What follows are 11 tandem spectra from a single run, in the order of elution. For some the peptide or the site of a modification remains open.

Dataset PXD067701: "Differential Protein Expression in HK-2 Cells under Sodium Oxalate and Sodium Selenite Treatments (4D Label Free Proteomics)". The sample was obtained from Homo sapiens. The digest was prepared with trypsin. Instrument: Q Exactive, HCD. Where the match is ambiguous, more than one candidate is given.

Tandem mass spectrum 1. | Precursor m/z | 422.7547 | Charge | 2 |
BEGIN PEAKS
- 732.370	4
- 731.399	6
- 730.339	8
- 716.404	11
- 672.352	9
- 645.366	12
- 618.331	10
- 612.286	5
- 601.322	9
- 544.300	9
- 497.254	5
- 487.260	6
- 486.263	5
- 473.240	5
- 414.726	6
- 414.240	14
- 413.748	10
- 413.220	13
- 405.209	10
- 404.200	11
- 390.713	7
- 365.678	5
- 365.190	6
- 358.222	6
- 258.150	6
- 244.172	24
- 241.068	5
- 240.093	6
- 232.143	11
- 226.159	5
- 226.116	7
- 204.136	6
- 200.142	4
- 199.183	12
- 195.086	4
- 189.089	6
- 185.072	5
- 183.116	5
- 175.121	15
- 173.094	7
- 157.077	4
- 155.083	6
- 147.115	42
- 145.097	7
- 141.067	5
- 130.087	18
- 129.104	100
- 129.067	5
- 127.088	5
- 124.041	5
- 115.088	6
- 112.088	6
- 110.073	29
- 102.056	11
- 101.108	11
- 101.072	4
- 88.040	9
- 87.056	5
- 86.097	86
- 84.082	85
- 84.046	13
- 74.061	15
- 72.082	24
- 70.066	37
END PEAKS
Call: KATGAATPK (fairly confident)
Modifications: none; Formula: C36H65N11O12; Precursor error: +15.9 ppm; Cleavages seen: 4 of 8
Peak annotations: 147.115: y1, 244.172: y2, 645.366: y7, 716.404: y8, 200.142: b2, 129.104: y1-H2O, 130.087: y1-NH3, 226.159: y2-H2O, 183.116: b2-NH3, 101.108: a1, 413.748: prec-H2O^2, 414.240: prec-NH3^2, 70.066: Imm-P, 74.061: Imm-T, 84.082: Imm-K-NH3

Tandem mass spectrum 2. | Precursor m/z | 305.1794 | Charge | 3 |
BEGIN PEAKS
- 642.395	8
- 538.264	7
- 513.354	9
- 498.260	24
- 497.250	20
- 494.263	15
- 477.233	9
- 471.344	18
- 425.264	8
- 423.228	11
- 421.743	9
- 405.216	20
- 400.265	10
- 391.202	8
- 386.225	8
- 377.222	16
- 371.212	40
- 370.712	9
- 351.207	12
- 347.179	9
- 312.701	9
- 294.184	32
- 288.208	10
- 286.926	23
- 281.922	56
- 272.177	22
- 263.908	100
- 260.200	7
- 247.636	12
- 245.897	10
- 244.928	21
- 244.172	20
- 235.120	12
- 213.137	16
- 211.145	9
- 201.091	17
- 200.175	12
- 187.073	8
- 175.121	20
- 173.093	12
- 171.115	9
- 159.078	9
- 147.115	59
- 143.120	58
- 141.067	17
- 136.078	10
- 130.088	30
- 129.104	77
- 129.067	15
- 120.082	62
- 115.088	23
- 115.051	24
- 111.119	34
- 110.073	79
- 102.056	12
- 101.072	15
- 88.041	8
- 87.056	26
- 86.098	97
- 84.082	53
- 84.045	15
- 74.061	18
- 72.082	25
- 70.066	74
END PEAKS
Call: AAEELKPR (fairly confident)
Modifications: none; Formula: C39H68N12O13; Precursor error: +14.7 ppm; Cleavages seen: 7 of 7; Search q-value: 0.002
Peak annotations: 175.121: y1, 272.177: y2, 400.265: y3, 513.354: y4, 642.395: y5, 386.225: y6^2, 421.743: y7^2, 312.701: y5-H2O^2, 377.222: y6-H2O^2, 115.088: a2, 70.066: Imm-P, 84.045: Imm-E-H2O, 84.082: Imm-K-NH3, 86.098: Imm-L/I, 102.056: Imm-E

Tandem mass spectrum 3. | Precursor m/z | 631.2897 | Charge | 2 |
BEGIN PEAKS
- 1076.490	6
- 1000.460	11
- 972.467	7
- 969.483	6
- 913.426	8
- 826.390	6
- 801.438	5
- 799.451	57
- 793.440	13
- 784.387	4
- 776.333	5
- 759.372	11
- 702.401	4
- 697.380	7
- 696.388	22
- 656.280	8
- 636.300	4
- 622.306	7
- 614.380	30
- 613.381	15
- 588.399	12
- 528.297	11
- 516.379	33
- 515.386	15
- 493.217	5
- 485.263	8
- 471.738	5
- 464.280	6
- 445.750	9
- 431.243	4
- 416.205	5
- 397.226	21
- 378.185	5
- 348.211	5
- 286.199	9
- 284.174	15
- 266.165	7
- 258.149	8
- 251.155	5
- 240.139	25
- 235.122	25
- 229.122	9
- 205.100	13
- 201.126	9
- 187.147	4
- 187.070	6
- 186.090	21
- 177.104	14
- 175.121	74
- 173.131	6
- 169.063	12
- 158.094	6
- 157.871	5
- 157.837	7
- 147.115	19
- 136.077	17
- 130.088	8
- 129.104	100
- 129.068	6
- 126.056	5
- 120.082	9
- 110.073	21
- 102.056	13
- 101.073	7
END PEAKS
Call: GQYSGIYDC[Carbamidomethyl]AK (fairly confident)
Modifications: carbamidomethylation on C9; Formula: C54H80N14O19S; Precursor error: +16.1 ppm; Cleavages seen: 7 of 10; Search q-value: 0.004
Peak annotations: 147.115: y1, 378.185: y3, 493.217: y4, 656.280: y5, 826.390: y7, 913.426: y8, 1076.490: y9, 186.090: b2, 129.104: y1-H2O, 130.088: y1-NH3, 201.126: y2-NH3, 169.063: b2-NH3, 158.094: a2, 101.073: Imm-Q, 136.077: Imm-Y

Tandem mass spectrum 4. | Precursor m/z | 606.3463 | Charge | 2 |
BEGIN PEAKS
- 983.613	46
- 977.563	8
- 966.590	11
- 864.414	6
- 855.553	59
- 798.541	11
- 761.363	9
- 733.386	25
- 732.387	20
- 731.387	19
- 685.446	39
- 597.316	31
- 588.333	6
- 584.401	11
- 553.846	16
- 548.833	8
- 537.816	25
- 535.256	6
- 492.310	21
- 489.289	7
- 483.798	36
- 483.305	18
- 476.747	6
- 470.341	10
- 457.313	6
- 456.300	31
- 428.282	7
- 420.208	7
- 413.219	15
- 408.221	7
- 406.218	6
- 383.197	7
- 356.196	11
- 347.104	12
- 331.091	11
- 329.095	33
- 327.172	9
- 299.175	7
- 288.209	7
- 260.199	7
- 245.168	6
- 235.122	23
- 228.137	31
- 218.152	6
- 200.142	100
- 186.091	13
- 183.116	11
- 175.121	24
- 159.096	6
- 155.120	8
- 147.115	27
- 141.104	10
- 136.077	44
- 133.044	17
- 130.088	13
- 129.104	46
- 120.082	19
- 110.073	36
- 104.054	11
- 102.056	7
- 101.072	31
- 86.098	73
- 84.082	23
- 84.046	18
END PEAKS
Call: HPPSHWPLIK (leaning)
Peak annotations: 147.115: y1, 260.199: y2, 470.341: y4, 977.563: y8, 489.289: y8^2, 537.816: y9^2, 235.122: b2, 420.208: b7^2, 476.747: b8^2, 129.104: y1-H2O, 130.088: y1-NH3, 84.082: Imm-K-NH3, 86.098: Imm-L/I, 110.073: Imm-H, 159.096: Imm-W

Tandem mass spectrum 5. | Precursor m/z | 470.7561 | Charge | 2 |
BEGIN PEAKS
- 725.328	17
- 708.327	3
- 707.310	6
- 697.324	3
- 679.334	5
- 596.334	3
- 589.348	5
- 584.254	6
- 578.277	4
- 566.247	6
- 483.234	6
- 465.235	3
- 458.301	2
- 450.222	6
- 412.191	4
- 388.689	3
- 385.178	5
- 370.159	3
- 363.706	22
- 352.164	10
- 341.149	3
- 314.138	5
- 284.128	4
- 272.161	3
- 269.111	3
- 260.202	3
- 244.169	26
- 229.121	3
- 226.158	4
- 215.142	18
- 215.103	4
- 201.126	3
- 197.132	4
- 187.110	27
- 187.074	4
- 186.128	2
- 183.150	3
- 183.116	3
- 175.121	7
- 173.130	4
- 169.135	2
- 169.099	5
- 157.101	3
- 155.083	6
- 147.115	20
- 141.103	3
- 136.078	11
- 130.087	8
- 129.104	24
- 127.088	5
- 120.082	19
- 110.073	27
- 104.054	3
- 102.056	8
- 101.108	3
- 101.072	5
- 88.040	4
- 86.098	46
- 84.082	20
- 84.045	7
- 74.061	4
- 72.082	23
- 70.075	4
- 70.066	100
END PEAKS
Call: DVHMTLPK (confident)
Modifications: none; Formula: C41H69N11O12S; Precursor error: +13.7 ppm; Cleavages seen: 6 of 7; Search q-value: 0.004
Peak annotations: 147.115: y1, 244.169: y2, 458.301: y4, 589.348: y5, 363.706: y6^2, 215.103: b2, 352.164: b3, 584.254: b5, 129.104: y1-H2O, 130.087: y1-NH3, 226.158: y2-H2O, 566.247: b5-H2O, 679.334: b6-H2O, 388.689: b7-H2O^2, 88.040: a1, 187.110: a2, 197.132: TL-H2O internal, 215.142: TL internal, 269.111: HM internal, 370.159: HMT internal, 70.066: Imm-P, 72.082: Imm-V, 74.061: Imm-T, 84.082: Imm-K-NH3, 86.098: Imm-L/I, 101.108: Imm-K, 104.054: Imm-M, 110.073: Imm-H

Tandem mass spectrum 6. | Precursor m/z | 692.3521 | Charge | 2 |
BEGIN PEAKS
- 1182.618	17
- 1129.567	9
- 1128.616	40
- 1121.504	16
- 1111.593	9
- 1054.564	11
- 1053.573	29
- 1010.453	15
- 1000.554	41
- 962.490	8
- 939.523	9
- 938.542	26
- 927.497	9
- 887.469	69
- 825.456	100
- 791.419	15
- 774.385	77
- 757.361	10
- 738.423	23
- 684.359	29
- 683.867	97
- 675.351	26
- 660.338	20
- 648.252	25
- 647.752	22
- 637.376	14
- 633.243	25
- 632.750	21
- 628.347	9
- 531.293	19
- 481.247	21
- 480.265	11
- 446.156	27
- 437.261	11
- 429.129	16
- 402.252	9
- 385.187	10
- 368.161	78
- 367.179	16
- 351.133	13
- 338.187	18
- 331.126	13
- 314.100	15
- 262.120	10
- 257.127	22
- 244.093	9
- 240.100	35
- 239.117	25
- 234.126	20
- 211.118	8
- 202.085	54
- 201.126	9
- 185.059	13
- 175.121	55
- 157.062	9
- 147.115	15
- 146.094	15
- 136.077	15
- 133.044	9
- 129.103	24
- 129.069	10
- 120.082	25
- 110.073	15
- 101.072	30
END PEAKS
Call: SNEDISTTVVYR (confident)
Modifications: none; Formula: C58H94N16O23; Precursor error: +15.8 ppm; Cleavages seen: 9 of 11; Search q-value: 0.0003
Peak annotations: 175.121: y1, 338.187: y2, 437.261: y3, 637.376: y5, 738.423: y6, 825.456: y7, 938.542: y8, 1053.573: y9, 1182.618: y10, 202.085: b2, 331.126: b3, 446.156: b4, 185.059: b2-NH3, 314.100: b3-NH3, 429.129: b4-NH3, 136.077: Imm-Y

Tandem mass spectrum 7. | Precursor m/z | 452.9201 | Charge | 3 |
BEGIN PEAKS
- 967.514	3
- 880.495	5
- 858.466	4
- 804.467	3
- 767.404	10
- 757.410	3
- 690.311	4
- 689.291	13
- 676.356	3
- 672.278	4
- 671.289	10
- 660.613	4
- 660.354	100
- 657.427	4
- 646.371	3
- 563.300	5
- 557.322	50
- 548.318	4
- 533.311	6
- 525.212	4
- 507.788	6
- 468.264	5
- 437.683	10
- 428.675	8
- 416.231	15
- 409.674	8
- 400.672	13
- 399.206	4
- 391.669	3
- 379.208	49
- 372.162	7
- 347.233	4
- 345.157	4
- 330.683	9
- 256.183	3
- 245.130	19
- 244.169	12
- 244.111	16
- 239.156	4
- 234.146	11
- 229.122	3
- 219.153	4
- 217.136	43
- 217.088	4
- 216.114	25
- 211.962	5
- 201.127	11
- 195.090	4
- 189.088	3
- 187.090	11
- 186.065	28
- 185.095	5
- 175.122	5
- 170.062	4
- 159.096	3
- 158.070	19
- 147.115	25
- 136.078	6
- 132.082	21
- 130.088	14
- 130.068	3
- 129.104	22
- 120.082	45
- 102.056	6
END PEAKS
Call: GWVRPDLGELSK (confident)
Modifications: none; Formula: C61H97N17O18; Precursor error: +13.8 ppm; Cleavages seen: 6 of 11; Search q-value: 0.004
Peak annotations: 147.115: y1, 234.146: y2, 347.233: y3, 858.466: y8, 507.788: y9^2, 557.322: y10^2, 244.111: b2, 129.104: y1-H2O, 130.088: y1-NH3, 548.318: y10-H2O^2, 216.114: a2, 468.264: VRPD internal, 102.056: Imm-E

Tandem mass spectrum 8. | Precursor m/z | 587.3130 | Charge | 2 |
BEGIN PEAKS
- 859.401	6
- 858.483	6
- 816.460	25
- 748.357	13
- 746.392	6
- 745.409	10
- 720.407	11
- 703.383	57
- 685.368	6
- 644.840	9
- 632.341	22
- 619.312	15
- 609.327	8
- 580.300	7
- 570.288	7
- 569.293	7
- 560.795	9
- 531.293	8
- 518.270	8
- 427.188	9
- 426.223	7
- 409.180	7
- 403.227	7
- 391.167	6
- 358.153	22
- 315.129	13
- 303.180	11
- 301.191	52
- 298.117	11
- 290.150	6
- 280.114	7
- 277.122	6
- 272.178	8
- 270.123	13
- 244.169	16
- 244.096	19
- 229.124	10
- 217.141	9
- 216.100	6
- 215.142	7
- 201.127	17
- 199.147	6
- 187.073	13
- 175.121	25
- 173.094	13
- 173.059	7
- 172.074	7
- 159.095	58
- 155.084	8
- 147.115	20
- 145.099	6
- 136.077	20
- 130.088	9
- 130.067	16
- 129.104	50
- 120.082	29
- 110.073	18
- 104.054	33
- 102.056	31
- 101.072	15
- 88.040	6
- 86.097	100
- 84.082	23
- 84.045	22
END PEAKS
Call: GNWLATVEQR (confident)
Modifications: none; Formula: C51H80N16O16; Precursor error: +15.0 ppm; Cleavages seen: 7 of 9; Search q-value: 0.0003
Peak annotations: 175.121: y1, 303.180: y2, 531.293: y4, 632.341: y5, 703.383: y6, 816.460: y7, 172.074: b2, 358.153: b3, 685.368: y6-H2O, 84.045: Imm-E-H2O, 86.097: Imm-L/I, 101.072: Imm-Q, 102.056: Imm-E, 159.095: Imm-W

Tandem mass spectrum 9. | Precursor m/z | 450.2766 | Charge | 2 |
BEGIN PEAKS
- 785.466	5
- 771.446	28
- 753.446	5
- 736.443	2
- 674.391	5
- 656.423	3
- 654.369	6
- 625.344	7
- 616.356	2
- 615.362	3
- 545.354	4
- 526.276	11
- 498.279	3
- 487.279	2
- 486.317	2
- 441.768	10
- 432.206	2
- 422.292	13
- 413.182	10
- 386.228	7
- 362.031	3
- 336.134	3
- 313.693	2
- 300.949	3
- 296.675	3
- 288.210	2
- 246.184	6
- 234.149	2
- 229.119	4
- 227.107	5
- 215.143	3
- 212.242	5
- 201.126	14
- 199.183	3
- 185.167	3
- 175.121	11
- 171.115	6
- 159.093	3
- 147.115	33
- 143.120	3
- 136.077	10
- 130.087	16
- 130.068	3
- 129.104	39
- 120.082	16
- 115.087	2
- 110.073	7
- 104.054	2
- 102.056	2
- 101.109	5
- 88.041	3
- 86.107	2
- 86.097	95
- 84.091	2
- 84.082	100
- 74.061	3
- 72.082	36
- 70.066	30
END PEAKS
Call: KPEWLVK (confident)
Modifications: none; Formula: C44H70N10O10; Precursor error: +12.2 ppm; Cleavages seen: 5 of 6; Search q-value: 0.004
Peak annotations: 147.115: y1, 246.184: y2, 545.354: y4, 674.391: y5, 771.446: y6, 386.228: y6^2, 654.369: b5, 753.446: b6, 129.104: y1-H2O, 130.087: y1-NH3, 101.109: a1, 441.768: prec-NH3^2, 227.107: PE internal, 526.276: PEWL internal, 625.344: PEWLV internal, 70.066: Imm-P, 72.082: Imm-V, 84.082: Imm-K-NH3, 86.097: Imm-L/I, 102.056: Imm-E, 159.093: Imm-W

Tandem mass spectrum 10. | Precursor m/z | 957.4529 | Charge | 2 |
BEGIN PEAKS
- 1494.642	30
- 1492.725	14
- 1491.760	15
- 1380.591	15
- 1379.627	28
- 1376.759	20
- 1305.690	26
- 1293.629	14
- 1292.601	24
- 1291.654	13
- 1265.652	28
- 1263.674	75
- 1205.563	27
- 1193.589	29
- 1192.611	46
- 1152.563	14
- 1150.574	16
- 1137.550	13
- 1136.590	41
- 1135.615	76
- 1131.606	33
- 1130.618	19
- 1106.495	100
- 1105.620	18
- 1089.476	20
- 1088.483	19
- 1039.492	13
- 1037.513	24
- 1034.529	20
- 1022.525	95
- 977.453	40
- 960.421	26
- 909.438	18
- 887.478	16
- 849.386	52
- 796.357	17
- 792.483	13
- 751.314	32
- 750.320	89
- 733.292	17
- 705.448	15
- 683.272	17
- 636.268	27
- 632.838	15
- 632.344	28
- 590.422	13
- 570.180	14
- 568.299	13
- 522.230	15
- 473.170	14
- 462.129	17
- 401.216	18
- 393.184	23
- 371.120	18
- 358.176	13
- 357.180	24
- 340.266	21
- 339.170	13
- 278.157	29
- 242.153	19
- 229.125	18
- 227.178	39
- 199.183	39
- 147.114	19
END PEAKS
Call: DDC[Carbamidomethyl]AFLSAFGDVSKPER (leaning)
Peak annotations: 401.216: y3, 1034.529: y9, 1192.611: y11, 1305.690: y12, 462.129: b4

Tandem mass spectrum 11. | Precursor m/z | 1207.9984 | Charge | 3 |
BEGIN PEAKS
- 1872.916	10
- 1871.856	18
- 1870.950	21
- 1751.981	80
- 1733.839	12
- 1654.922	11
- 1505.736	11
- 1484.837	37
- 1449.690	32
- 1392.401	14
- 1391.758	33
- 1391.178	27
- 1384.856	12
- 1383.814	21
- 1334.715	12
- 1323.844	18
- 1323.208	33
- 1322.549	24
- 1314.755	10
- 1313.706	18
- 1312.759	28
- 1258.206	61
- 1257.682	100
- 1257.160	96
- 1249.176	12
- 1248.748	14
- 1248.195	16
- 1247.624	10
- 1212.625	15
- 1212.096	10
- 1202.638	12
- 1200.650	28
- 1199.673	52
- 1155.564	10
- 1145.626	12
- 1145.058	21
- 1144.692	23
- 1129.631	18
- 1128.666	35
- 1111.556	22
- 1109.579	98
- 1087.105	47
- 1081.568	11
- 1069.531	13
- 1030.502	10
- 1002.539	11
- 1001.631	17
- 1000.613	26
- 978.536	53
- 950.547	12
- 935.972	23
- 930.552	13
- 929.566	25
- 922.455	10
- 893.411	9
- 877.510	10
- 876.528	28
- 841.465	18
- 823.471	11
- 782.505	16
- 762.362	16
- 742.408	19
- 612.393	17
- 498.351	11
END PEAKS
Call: VIGTLEEVHMPQN[Deamidated]GINHPGITALAQAFAVNPLLR (leaning) / VIGTLEEVHMPQNGIN[Deamidated]HPGITALAQAFAVNPLLR (doubtful)
Peak annotations for the first candidate: 612.393: y5, 929.566: y8, 1000.613: y9, 1128.666: y10, 1199.673: y11, 1312.759: y12, 1383.814: y13, 1484.837: y14, 876.528: y17^2, 1087.105: y21^2, 1257.160: y24^2, 742.408: b7, 841.465: b8, 978.536: b9, 1109.579: b10, 1449.690: b13, 1733.839: b16, 935.972: b17^2, 1069.531: b20^2, 1155.564: b22^2, 1247.624: b24^2, 1248.195: y24-H2O^2, 1313.706: y25-H2O^2, 823.471: b8-H2O, 1111.556: b21-NH3^2, 1081.568: a10